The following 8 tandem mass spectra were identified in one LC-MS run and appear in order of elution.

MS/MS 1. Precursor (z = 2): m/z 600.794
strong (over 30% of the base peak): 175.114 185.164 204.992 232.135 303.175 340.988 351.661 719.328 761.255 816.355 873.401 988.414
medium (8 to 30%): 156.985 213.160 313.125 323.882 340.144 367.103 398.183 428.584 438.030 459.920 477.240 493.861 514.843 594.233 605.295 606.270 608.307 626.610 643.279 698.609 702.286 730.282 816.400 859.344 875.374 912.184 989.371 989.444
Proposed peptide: LVDGPNQC[+71.0371]AGR
Chance of being right: 90%
Labelled peaks:
y8 873.401
a2 185.164
y3 303.175
y6 719.328
y9 988.414
y1 175.114
y2 232.135
y6-NH3^2 351.661
b2 213.160
y5 605.295
y7 816.400
y6-NH3 702.286
y4 477.240

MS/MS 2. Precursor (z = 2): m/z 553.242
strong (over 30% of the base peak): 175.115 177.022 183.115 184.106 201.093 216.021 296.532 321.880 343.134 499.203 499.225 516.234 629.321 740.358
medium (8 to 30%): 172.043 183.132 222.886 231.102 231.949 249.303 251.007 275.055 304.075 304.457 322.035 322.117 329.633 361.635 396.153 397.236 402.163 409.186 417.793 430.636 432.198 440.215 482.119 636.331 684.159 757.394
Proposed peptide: C[+71.0371]C[+71.0371]QLPEDR
Chance of being right: 90%
Labelled peaks:
y1 175.115
y5 629.321
y4 516.234
y4-NH3 499.225
y6-NH3 740.358
y6 757.394
y3-NH3 402.163

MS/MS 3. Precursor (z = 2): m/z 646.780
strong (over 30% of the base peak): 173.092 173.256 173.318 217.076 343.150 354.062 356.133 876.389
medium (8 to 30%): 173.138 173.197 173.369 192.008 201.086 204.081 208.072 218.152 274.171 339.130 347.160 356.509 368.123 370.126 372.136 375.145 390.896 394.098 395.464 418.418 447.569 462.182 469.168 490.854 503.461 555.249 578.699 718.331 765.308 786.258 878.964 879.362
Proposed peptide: AEDTGTYYC[+71.0371]AK
Chance of being right: 90%
Labelled peaks:
a2 173.092
y7 876.389
b2 201.086
y2 218.152
y4 555.249
y5 718.331
internal-DTGT 375.145

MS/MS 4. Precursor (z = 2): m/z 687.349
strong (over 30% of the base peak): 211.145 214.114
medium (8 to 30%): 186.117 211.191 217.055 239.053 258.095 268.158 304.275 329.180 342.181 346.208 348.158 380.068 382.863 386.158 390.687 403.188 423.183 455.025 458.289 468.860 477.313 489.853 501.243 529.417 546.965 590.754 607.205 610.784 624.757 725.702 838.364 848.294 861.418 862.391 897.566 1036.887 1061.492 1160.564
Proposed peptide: VNVAEC[+71.0371]GAEALAR
Chance of being right: 90%
Labelled peaks:
b2 214.114
y10 1061.492
y8 861.418
a2 186.117
y11 1160.564

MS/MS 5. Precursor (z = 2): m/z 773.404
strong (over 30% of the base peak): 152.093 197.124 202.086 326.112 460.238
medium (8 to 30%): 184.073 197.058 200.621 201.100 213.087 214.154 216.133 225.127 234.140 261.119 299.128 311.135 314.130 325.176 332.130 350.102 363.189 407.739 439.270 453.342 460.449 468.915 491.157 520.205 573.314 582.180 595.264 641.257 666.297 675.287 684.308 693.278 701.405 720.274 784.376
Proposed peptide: QLGC[+71.0371]GTALSALPESK
Chance of being right: 90%
Labelled peaks:
y4 460.238
a2 214.154
y5 573.314
internal-PES 314.130
y2-H2O 216.133
b2-NH3 225.127
y2 234.140
b7-H2O 684.308
y3 363.189

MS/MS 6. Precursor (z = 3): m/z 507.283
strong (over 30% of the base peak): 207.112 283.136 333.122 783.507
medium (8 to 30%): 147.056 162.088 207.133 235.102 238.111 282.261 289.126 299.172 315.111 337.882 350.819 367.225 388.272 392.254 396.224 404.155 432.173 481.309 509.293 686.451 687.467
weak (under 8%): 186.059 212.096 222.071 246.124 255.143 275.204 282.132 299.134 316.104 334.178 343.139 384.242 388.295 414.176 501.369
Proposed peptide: SFVC[+71.0371]SAAPGGALLKK
Chance of being right: 90%
Labelled peaks:
a2 207.112
internal-C[+71.0371]SA 333.122
y8 783.507
internal-APGG 283.136
y12^3 396.224
y8^2 392.254
b2 235.102
y7 686.451
internal-C[+71.0371]SAA 404.155
internal-C[+71.0371]SA-H2O 315.111
internal-GGAL 299.172
b3 334.178
y4 501.369
y3 388.295
y2 275.204

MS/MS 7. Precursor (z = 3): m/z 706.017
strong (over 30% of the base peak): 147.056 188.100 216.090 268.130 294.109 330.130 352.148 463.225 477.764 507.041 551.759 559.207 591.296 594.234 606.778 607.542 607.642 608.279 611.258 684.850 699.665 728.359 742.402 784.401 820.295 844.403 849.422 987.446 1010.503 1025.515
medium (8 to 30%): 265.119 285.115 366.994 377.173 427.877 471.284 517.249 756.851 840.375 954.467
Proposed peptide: SQNVYELQEAGIGGIC[+71.0371]HAR
Chance of being right: 90%
Labelled peaks:
b3 330.130
b2 216.090
y15^2 844.403
y10 1025.515
a2 188.100
y7 784.401
y9^2 477.764
y9 954.467
internal-NVY 377.173

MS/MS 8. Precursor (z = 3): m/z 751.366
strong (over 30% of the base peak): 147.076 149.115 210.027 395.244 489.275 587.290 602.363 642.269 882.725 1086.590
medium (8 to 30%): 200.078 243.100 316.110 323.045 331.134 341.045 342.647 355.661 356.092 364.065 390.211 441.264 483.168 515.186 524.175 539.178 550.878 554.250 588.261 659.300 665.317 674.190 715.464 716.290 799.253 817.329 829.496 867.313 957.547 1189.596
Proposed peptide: QSDINTC[+71.0371]FGEEGANLIVQSR
Chance of being right: 90%
Labelled peaks:
y4 489.275
y5 602.363
b6-NH3 642.269
y10 1086.590
y3 390.211
y9 957.547
y7 829.496
b6 659.300
internal-GEE 316.110

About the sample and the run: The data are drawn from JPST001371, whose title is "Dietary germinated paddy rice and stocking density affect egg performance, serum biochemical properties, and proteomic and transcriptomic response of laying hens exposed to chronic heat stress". Source organism: Gallus gallus. Laying hens under chronic cyclic heat stress were raised at low or high stocking density and fed diets with 0, 74 or 148 g/kg germinated paddy rice in a 2 × 3 factorial design. Serum was sampled at 0, 7 and 14 weeks and analysed by shotgun proteomics to find proteins responding to density and diet. Conditions of this sample: strain: Hy-line Brown; material: serum; heat stress: chronic cyclic 27-35 °C; method: nanoLC-MS/MS Q-TOF positive mode. The sample was digested using trypsin.